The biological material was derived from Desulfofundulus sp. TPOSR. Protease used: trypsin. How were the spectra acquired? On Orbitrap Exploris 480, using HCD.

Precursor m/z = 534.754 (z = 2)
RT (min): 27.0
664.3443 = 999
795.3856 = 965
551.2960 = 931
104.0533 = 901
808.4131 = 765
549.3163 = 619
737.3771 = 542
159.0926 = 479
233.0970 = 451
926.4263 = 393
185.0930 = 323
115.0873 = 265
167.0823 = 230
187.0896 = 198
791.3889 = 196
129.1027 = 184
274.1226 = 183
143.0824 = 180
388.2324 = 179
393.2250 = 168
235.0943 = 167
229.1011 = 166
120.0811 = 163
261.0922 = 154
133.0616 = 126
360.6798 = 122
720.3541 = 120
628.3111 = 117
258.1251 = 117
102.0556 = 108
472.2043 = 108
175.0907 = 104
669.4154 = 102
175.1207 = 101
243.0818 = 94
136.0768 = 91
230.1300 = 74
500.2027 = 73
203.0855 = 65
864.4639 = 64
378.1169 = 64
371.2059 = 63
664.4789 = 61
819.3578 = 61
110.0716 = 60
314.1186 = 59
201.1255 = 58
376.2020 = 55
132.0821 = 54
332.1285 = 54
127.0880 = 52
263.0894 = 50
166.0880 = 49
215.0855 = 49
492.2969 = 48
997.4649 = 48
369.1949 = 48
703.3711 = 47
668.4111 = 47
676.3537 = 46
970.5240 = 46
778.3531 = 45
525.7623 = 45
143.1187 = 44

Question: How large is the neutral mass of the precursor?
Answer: Neutral mass: 1067.493 Da; formula: (m/z − 1.00728) × 2.

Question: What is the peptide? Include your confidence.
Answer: AAMMDGVFAR
Conf.: 99%

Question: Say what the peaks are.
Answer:
| m/z | ion |
|---|---|
| 104.0533 | M immonium |
| 115.0873 | a2 |
| 120.0811 | F immonium |
| 143.0824 | b2 |
| 175.0907 | int AM-28 |
| 175.1207 | y1 |
| 203.0855 | int AM |
| 235.0943 | int MM-28 |
| 263.0894 | int MM |
| 274.1226 | b3 |
| 376.2020 | y3-17 |
| 378.1169 | int MMD |
| 393.2250 | y3 |
| 492.2969 | y4 |
| 549.3163 | y5 |
| 664.3443 | y6 |
| 778.3531 | y7-17 |
| 795.3856 | y7 |
| 926.4263 | y8 |
| 997.4649 | y9 |

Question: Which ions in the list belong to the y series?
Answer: y1, y3, y4, y5, y6, y7, y8 and y9.

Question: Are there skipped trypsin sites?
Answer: None were missed.

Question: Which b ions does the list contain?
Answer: b2 and b3.